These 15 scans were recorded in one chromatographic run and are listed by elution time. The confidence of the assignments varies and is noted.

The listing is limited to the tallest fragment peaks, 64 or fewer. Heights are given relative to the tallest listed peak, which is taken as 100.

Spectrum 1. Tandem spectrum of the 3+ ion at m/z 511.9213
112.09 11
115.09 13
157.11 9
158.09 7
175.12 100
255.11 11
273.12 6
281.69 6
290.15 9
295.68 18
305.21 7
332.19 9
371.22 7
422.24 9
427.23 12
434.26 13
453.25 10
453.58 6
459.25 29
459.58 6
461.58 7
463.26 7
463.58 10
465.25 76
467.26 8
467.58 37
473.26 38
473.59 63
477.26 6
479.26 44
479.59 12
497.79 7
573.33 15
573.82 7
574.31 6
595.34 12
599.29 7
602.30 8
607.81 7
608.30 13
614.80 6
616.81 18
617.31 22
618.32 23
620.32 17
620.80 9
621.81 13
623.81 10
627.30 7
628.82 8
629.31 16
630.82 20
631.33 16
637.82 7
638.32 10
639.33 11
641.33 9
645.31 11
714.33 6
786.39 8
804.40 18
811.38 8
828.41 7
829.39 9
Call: (+304.21)-ERPSS(+79.97)FRDR (confidence 65%) or (+304.21)-ERPS(+79.97)SFRDR (confidence 35%)
These differ only in where the modification sits.
Identified fragments for the leading candidate: 175.12 y1 +R, 290.15 y2 +D, 434.26 b1 +(+304.21)-E, 295.68 b2^2 +R, 157.11 y1-H2O, 158.09 y1-NH3, 273.12 y2-NH3, 573.33 b2-NH3, 422.24 b5-H3PO4^2, 573.82 b7-H3PO4^2, 631.33 b8-H3PO4^2, 479.26 p-H3PO4^3, 112.09 immonium R-NH3, 305.21 cleaved tag

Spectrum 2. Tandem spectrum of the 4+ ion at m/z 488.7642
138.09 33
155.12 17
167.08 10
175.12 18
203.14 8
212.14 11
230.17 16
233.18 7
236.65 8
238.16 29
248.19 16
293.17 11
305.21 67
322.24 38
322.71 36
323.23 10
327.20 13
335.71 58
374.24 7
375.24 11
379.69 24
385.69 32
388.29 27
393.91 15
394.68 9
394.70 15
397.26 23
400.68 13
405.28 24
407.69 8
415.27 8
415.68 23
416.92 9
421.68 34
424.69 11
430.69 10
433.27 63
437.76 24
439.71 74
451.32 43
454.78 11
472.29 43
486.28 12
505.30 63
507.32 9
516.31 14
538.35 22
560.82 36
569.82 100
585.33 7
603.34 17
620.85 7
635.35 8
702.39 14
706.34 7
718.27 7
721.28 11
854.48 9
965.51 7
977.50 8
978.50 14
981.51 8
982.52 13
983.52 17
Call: (+304.21)-QT(+79.97)SIETDRVSK(+304.21) (confidence 70%) or (+304.21)-QTS(+79.97)IETDRVSK(+304.21) (confidence 25%)
These differ only in where the modification sits.
Identified fragments for the leading candidate: 451.32 y1 +K(+304.21), 538.35 y2 +S, 397.26 y4^2 +RV, 454.78 y5^2 +D, 505.30 y6^2 +T, 569.82 y7^2 +E, 433.27 b1 +(+304.21)-Q, 560.82 y7-H2O^2, 516.31 b2-H3PO4, 603.34 b3-H3PO4, 405.28 a1, 305.21 cleaved tag

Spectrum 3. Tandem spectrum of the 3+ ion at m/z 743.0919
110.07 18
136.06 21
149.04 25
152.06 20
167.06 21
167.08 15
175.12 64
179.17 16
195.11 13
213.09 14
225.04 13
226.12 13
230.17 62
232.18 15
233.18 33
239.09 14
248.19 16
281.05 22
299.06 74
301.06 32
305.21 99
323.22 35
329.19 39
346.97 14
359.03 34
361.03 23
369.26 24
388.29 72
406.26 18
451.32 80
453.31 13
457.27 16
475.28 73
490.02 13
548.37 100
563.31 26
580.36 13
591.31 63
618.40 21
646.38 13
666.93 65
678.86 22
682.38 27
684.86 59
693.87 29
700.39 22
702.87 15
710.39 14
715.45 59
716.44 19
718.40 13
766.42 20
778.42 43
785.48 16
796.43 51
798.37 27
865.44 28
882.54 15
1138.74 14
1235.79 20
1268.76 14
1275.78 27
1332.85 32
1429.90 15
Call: (+304.21)-TS(+79.97)PGAPPPASK(+304.21)PK(+304.21) (confidence 99%)
Modifications: a TMTpro tag on the N-terminus, phosphorylation on S2, a TMTpro tag on K11 and a TMTpro tag on K13
Identified fragments: 451.32 y1 +K(+304.21), 548.37 y2 +P, 1138.74 y5 +ASK(+304.21), 1235.79 y6 +P, 618.40 y6^2, 1332.85 y7 +P, 666.93 y7^2, 1429.90 y8 +P, 715.45 y8^2, 406.26 b1 +(+304.21)-T, 798.37 b5, 475.28 b2-H3PO4, 700.39 b5-H3PO4, 226.12 internal-PGA, 785.48 internal-PPASK(+304.21), 882.54 internal-PPPASK(+304.21), 305.21 cleaved tag

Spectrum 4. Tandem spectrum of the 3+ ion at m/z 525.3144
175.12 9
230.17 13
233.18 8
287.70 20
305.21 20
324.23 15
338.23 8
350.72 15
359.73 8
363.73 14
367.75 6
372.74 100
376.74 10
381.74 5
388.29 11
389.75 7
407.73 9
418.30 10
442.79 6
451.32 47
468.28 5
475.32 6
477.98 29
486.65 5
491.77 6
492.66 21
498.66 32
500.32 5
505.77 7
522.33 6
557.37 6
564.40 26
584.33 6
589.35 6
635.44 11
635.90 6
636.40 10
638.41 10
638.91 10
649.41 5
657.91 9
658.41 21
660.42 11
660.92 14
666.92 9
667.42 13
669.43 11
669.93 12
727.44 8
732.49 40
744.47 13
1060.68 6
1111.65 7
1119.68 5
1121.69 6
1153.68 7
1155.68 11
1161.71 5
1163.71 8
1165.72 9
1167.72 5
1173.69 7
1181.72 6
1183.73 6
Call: (+304.21)-LRTS(+79.97)PALK(+304.21) (confidence 98%)
Modifications: a TMTpro tag on the N-terminus, phosphorylation on S4 and a TMTpro tag on K8
Identified fragments: 451.32 y1 +K(+304.21), 564.40 y2 +L, 635.44 y3 +A, 732.49 y4 +P, 418.30 b1 +(+304.21)-L, 287.70 b2^2 +R, 338.23 b3^2 +T, 505.77 b6^2 +S(+79.97)PA, 557.37 b2-NH3, 744.47 b4-H3PO4, 372.74 b4-H3PO4^2, 492.66 p-H3PO4^3, 305.21 cleaved tag

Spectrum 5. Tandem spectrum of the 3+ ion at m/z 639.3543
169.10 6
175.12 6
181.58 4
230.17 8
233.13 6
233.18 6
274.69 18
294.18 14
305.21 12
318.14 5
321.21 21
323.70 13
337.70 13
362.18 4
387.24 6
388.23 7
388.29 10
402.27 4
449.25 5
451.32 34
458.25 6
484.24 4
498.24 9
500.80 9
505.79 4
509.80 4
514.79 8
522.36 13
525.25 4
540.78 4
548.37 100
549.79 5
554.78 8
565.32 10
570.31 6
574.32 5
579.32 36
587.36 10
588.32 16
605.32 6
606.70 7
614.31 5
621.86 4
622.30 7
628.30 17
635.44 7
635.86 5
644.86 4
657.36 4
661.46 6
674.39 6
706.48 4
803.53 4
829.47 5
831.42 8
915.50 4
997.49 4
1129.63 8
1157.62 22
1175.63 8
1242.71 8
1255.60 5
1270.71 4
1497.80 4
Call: (+304.21)-RGS(+79.97)SPGSLEIPK(+304.21) (confidence 85%) or (+304.21)-RGSS(+79.97)PGSLEIPK(+304.21) (confidence 10%)
These differ only in where the modification sits.
Modifications: a TMTpro tag on the N-terminus, phosphorylation on S3 and a TMTpro tag on K12
Identified fragments for the leading candidate: 451.32 y1 +K(+304.21), 548.37 y2 +P, 274.69 y2^2, 661.46 y3 +I, 1255.60 b9, 628.30 b9^2, 387.24 y4-NH3^2, 587.36 b3-H3PO4, 294.18 b3-H3PO4^2, 674.39 b4-H3PO4, 337.70 b4-H3PO4^2, 915.50 b7-H3PO4, 458.25 b7-H3PO4^2, 498.24 b7-H2O^2, 514.79 b8-H3PO4^2, 554.78 b8-H2O^2, 1157.62 b9-H3PO4, 579.32 b9-H3PO4^2, 1270.71 b10-H3PO4, 635.86 b10-H3PO4^2, 606.70 p-H3PO4^3, 484.24 internal-PGSLE, 305.21 cleaved tag

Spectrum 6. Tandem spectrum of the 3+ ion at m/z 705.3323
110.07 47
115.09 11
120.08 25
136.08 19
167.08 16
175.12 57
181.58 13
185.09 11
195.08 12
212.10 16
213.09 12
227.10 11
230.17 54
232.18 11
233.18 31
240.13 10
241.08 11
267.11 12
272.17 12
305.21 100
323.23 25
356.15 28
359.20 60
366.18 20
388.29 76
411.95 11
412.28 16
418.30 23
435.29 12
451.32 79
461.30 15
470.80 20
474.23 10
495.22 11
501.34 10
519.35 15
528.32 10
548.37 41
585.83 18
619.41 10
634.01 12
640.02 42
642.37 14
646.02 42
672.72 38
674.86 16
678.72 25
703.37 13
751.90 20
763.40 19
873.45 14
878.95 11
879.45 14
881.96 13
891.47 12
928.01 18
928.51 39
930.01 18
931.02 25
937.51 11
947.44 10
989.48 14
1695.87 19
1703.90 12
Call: (+304.21)-LGS(+79.97)LSARS(+79.97)DSEATISR (confidence 50%) or (+304.21)-LGSLS(+79.97)ARS(+79.97)DSEATISR (confidence 30%) or (+304.21)-LGS(+79.97)LS(+79.97)ARSDSEATISR (confidence 10%)
These differ only in where the modification sits.
Identified fragments for the leading candidate: 175.12 y1 +R, 763.40 y7, 418.30 b1 +(+304.21)-L, 947.44 y9-H3PO4, 474.23 y9-H3PO4^2, 305.21 cleaved tag

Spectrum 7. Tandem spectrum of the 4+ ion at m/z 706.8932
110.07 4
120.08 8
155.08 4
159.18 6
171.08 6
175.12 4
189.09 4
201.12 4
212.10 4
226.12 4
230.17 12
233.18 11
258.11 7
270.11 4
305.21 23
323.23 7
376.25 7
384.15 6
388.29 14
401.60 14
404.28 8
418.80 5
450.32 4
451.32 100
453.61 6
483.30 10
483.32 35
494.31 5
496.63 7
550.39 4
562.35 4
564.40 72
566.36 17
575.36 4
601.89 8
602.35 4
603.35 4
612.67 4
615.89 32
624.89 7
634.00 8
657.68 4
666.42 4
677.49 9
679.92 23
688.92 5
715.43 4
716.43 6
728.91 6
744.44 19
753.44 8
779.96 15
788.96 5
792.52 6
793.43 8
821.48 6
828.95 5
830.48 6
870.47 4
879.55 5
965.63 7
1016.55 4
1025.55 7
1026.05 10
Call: (+304.21)-VK(+304.21)EPS(+79.97)VQEATSTSDILK(+304.21) (confidence 99%)
Modifications: a TMTpro tag on the N-terminus, a TMTpro tag on K2, phosphorylation on S5 and a TMTpro tag on K17
Identified fragments: 451.32 y1 +K(+304.21), 564.40 y2 +L, 677.49 y3 +I, 792.52 y4 +D, 879.55 y5 +S, 404.28 b1 +(+304.21)-V, 418.80 b2^2 +K(+304.21), 965.63 b3 +E, 483.32 b3^2, 728.91 b7^2, 793.43 b8^2 +E, 828.95 b9^2 +A, 566.36 b5-H3PO4^2, 615.89 b6-H3PO4^2, 679.92 b7-H3PO4^2, 744.44 b8-H3PO4^2, 779.96 b9-H3PO4^2, 830.48 b10-H3PO4^2, 870.47 b10-H2O^2, 1025.55 b14-H3PO4^2, 171.08 internal-TS-H2O, 189.09 internal-TS, 258.11 internal-QE, 562.35 internal-K(+304.21)E, 305.21 cleaved tag, 1026.05 b14-H3PO4^2 13C

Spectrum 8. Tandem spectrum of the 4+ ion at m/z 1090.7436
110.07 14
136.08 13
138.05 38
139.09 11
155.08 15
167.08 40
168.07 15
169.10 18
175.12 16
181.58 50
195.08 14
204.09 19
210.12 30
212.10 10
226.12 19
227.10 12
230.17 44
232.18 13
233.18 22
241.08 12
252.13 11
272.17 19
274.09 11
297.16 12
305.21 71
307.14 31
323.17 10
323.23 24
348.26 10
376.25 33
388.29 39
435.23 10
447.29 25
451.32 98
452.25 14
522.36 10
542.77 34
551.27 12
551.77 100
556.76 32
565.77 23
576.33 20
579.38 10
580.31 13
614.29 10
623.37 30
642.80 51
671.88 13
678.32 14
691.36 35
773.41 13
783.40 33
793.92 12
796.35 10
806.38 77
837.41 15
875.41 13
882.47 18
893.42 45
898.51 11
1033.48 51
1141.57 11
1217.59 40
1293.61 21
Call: (+304.21)-AAEDDSAS(+79.97)PPGAASDAEPGDEERPGLQVDC(+57.02)VVC(+57.02)GDK(+304.21) (confidence 90%)
Modifications: a TMTpro tag on the N-terminus, phosphorylation on S8, carbamidomethylation on C30, carbamidomethylation on C33 and a TMTpro tag on K36
Identified fragments: 451.32 y1 +K(+304.21), 623.37 y3 +GD, 783.40 y4 +C(+57.02), 882.47 y5 +V, 1141.57 y7 +C(+57.02)V, 1217.59 y19^2, 376.25 b1 +(+304.21)-A, 447.29 b2 +A, 576.33 b3 +E, 691.36 b4 +D, 806.38 b5 +D, 893.42 b6 +S, 875.41 b6-H2O, 1033.48 b8-H3PO4, 348.26 a1, 226.12 internal-PGA, 252.13 internal-PPG, 297.16 internal-PGAA, 323.17 internal-PPGA, 305.21 cleaved tag

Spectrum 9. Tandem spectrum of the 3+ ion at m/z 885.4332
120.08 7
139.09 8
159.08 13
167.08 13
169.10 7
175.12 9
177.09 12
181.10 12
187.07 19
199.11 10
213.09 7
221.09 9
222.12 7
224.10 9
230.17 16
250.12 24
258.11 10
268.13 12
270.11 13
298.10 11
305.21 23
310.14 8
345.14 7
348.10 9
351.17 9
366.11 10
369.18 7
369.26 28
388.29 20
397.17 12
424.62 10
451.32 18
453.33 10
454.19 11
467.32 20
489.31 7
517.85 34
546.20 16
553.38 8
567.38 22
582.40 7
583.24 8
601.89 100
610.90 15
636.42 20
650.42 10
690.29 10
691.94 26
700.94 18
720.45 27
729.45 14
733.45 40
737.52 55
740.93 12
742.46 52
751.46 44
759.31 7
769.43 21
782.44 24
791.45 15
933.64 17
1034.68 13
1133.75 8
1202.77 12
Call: (+304.21)-K(+304.21)PVTVS(+79.97)PTTPTS(+79.97)PTEGEAS (confidence 70%) or (+304.21)-K(+304.21)PVTVS(+79.97)PTT(+79.97)PTSPTEGEAS (confidence 20%) or (+304.21)-K(+304.21)PVTVS(+79.97)PTTPT(+79.97)SPTEGEAS (confidence 5%)
These differ only in where the modification sits.
Identified fragments for the leading candidate: 177.09 y2 +AS, 690.29 y7, 737.52 b1 +(+304.21)-K(+304.21), 369.26 b1^2, 933.64 b3 +PV, 467.32 b3^2, 1034.68 b4 +T, 517.85 b4^2, 1133.75 b5 +V, 567.38 b5^2, 159.08 y2-H2O, 345.14 y4-H2O, 759.31 y8-H3PO4, 1202.77 b6-H3PO4, 601.89 b6-H3PO4^2, 650.42 b7-H3PO4^2, 700.94 b8-H3PO4^2, 740.93 b8-H2O^2, 751.46 b9-H3PO4^2, 791.45 b9-H2O^2, 181.10 internal-PT-H2O, 187.07 internal-EG, 199.11 internal-PT, 258.11 internal-GEA, 348.10 internal-S(+79.97)PT-H2O, 366.11 internal-S(+79.97)PT, 305.21 cleaved tag

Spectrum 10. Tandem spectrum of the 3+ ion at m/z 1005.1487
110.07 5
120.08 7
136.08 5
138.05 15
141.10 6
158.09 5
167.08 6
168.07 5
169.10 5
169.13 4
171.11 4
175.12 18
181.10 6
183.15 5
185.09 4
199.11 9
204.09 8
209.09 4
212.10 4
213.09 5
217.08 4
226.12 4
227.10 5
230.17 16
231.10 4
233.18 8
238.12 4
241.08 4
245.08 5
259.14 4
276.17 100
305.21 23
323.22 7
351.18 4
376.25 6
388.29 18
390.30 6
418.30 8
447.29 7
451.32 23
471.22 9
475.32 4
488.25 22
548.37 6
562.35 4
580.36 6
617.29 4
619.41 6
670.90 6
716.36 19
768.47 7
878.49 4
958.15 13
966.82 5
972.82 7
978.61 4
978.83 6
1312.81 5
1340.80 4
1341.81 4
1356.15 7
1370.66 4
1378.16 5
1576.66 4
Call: (+304.21)-LGPGRPLPTFPTSEC(+57.02)TS(+79.97)DVEPDTR (confidence 35%) or (+304.21)-LGPGRPLPTFPTSEC(+57.02)T(+79.97)SDVEPDTR (confidence 25%) or (+304.21)-LGPGRPLPTFPTS(+79.97)EC(+57.02)TSDVEPDTR (confidence 20%) or (+304.21)-LGPGRPLPTFPT(+79.97)SEC(+57.02)TSDVEPDTR (confidence 10%)
These differ only in where the modification sits.
Identified fragments for the leading candidate: 175.12 y1 +R, 276.17 y2 +T, 488.25 y4 +PD, 617.29 y5 +E, 716.36 y6 +V, 418.30 b1 +(+304.21)-L, 475.32 b2 +G, 1340.80 b10, 670.90 b10^2, 158.09 y1-NH3, 259.14 y2-NH3, 471.22 y4-NH3, 768.47 b5-NH3, 978.61 b7-NH3, 390.30 a1, 1312.81 a10, 171.11 internal-PT-CO, 181.10 internal-PT-H2O, 185.09 internal-PD-CO, 199.11 internal-PT, 209.09 internal-EP-H2O, 212.10 internal-GPG, 213.09 internal-PD, 217.08 internal-SE, 227.10 internal-EP, 120.08 immonium F, 305.21 cleaved tag, 1341.81 b10 13C

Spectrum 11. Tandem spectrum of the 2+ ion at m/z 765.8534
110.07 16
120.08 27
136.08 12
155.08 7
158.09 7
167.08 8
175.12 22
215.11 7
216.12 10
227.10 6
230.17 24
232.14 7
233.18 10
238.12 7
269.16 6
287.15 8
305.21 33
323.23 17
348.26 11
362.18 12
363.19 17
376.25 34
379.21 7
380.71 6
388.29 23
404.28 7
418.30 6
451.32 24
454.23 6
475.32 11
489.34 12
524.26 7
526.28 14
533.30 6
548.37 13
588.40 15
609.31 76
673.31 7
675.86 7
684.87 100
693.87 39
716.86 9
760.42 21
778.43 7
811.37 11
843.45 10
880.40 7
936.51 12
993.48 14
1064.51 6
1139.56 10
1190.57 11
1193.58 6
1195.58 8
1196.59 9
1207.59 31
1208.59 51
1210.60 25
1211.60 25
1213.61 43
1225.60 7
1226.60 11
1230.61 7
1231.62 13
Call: (+304.21)-AISS(+79.97)DM(+15.99)FFGR (confidence 50%) or (+304.21)-AIS(+79.97)SDM(+15.99)FFGR (confidence 45%)
These differ only in where the modification sits.
Identified fragments for the leading candidate: 175.12 y1 +R, 232.14 y2 +G, 379.21 y3 +F, 526.28 y4 +F, 673.31 y5 +M(+15.99), 376.25 b1 +(+304.21)-A, 489.34 b2 +I, 158.09 y1-NH3, 215.11 y2-NH3, 362.18 y3-NH3, 609.31 y5-CH4SO, 760.42 b5-H3PO4, 348.26 a1, 548.37 a3, 716.86 p-H3PO4^2, 120.08 immonium F, 305.21 cleaved tag

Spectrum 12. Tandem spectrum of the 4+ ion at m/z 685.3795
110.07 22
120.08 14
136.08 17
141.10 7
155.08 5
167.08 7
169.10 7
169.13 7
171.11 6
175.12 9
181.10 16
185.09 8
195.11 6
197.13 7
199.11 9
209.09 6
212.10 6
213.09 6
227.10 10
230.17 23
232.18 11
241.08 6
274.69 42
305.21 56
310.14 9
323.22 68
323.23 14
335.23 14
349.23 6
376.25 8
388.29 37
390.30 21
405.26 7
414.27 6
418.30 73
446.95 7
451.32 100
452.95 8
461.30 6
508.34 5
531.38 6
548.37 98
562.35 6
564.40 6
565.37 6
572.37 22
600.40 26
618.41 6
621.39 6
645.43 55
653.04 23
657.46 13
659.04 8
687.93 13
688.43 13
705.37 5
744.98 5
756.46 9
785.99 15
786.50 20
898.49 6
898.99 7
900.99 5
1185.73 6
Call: (+304.21)-LLS(+79.97)PGTSK(+304.21)IT(+79.97)PTEPPK(+304.21) (confidence 50%) or (+304.21)-LLSPGTS(+79.97)K(+304.21)IT(+79.97)PTEPPK(+304.21) (confidence 15%) or (+304.21)-LLSPGT(+79.97)SK(+304.21)IT(+79.97)PTEPPK(+304.21) (confidence 10%)
These differ only in where the modification sits.
Identified fragments for the leading candidate: 451.32 y1 +K(+304.21), 548.37 y2 +P, 274.69 y2^2, 645.43 y3 +P, 323.22 y3^2, 418.30 b1 +(+304.21)-L, 531.38 b2 +L, 756.46 y4-H2O, 600.40 b3-H3PO4, 687.93 b8-H3PO4^2, 390.30 a1, 155.08 internal-PG, 171.11 internal-PT-CO, 181.10 internal-PT-H2O, 195.11 internal-PP, 199.11 internal-PT, 209.09 internal-EP-H2O, 227.10 internal-EP, 621.39 internal-TSK(+304.21), 305.21 cleaved tag, 688.43 b8-H3PO4^2 13C

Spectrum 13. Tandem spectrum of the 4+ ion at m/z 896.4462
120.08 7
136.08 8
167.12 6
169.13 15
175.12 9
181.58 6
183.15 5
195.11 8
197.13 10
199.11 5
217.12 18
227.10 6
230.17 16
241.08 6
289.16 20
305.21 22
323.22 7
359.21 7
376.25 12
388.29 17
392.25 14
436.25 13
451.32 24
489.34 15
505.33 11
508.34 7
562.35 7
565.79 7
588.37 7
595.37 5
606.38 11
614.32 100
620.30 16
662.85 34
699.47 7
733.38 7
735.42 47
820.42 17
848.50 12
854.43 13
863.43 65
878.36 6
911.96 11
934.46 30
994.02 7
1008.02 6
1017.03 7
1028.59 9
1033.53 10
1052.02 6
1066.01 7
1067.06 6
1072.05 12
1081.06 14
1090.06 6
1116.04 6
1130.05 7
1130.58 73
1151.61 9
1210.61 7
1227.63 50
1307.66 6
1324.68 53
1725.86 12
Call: (+304.21)-SLTEISTDFDRSS(+79.97)PPLQPPPVNSLTTENR (confidence 65%) or (+304.21)-SLTEISTDFDRS(+79.97)SPPLQPPPVNSLTTENR (confidence 20%) or (+304.21)-SLTEIS(+79.97)TDFDRSSPPLQPPPVNSLTTENR (confidence 10%)
These differ only in where the modification sits.
Identified fragments for the leading candidate: 175.12 y1 +R, 289.16 y2 +N, 620.30 y5 +TTE, 733.38 y6 +L, 820.42 y7 +S, 934.46 y8 +N, 1033.53 y9 +V, 1130.58 y10 +P, 565.79 y10^2, 1227.63 y11 +P, 614.32 y11^2, 1324.68 y12 +P, 662.85 y12^2, 392.25 b1 +(+304.21)-S, 505.33 b2 +L, 606.38 b3 +T, 735.42 b4 +E, 848.50 b5 +I, 1151.61 b8 +STD, 1066.01 b16^2, 1130.05 b17^2 +Q, 1210.61 y11-NH3, 1307.66 y12-NH3, 588.37 b3-H2O, 1725.86 b13-H3PO4, 863.43 b13-H3PO4^2, 911.96 b14-H3PO4^2, 1017.03 b16-H3PO4^2, 1081.06 b17-H3PO4^2, 167.12 internal-PP-CO, 169.13 internal-PV-CO, 195.11 internal-PP, 197.13 internal-PV, 436.25 internal-PPLQ, 120.08 immonium F, 305.21 cleaved tag

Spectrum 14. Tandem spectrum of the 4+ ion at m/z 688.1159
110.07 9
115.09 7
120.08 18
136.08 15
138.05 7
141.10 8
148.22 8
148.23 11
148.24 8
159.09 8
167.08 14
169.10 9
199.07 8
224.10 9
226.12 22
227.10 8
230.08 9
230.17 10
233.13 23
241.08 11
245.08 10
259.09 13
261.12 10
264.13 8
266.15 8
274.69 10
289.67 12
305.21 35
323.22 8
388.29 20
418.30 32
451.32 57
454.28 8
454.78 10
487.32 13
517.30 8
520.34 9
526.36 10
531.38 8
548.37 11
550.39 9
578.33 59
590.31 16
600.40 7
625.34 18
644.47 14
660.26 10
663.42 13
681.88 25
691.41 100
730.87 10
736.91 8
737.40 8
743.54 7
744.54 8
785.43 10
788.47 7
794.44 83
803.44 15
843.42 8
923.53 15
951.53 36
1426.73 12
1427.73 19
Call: (+304.21)-LC(+57.02)LPYIPQLTDEDRLS(+79.97)K(+304.21) (confidence 98%)
Modifications: a TMTpro tag on the N-terminus, carbamidomethylation on C2, phosphorylation on S16 and a TMTpro tag on K17
Identified fragments: 451.32 y1 +K(+304.21), 730.87 y9^2, 843.42 y11^2 +PQ, 418.30 b1 +(+304.21)-L, 578.33 b2 +C(+57.02), 691.41 b3 +L, 788.47 b4 +P, 951.53 b5 +Y, 520.34 y2-H3PO4, 517.30 y6-H3PO4^2, 625.34 y8-H3PO4^2, 681.88 y9-H3PO4^2, 794.44 y11-H3PO4^2, 663.42 a3, 923.53 a5, 226.12 internal-PQ, 233.13 internal-PY-CO, 245.08 internal-DE, 261.12 internal-PY, 136.08 immonium Y, 305.21 cleaved tag

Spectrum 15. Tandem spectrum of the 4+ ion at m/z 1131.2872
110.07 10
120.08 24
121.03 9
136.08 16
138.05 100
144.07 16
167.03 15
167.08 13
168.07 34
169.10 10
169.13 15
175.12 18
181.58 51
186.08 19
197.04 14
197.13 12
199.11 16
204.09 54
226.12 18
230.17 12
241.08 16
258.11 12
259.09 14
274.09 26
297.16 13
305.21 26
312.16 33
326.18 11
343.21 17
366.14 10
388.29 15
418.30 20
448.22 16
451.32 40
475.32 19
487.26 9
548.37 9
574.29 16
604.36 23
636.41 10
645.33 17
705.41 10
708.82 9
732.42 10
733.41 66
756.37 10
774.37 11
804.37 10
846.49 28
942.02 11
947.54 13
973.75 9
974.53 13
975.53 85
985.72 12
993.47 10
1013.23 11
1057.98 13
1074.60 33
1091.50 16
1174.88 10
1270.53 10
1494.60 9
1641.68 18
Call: (+304.21)-GLEELEVPVDPPPSS(+79.97)PAQEALDLLFNC(+57.02)ESTEEASGSPAR (confidence 70%) or (+304.21)-GLEELEVPVDPPPS(+79.97)SPAQEALDLLFNC(+57.02)ESTEEASGSPAR (confidence 15%)
These differ only in where the modification sits.
Identified fragments for the leading candidate: 175.12 y1 +R, 343.21 y3 +PA, 487.26 y5 +GS, 574.29 y6 +S, 645.33 y7 +A, 774.37 y8 +E, 1091.50 y11 +STE, 1494.60 y14 +NC(+57.02)E, 1641.68 y15 +F, 475.32 b2 +(+304.21)-GL, 604.36 b3 +E, 733.41 b4 +E, 846.49 b5 +L, 975.53 b6 +E, 1074.60 b7 +V, 326.18 y3-NH3, 756.37 y8-H2O, 705.41 a4, 947.54 a6, 297.16 internal-PAQ, 312.16 internal-PVD, 120.08 immonium F, 305.21 cleaved tag

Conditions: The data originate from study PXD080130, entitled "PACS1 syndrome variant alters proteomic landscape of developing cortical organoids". Sample source (organism): Homo sapiens. Sample details: material: cortical organoids. The peptides result from digestion with trypsin. Acquisition: HCD on Orbitrap Fusion Lumos.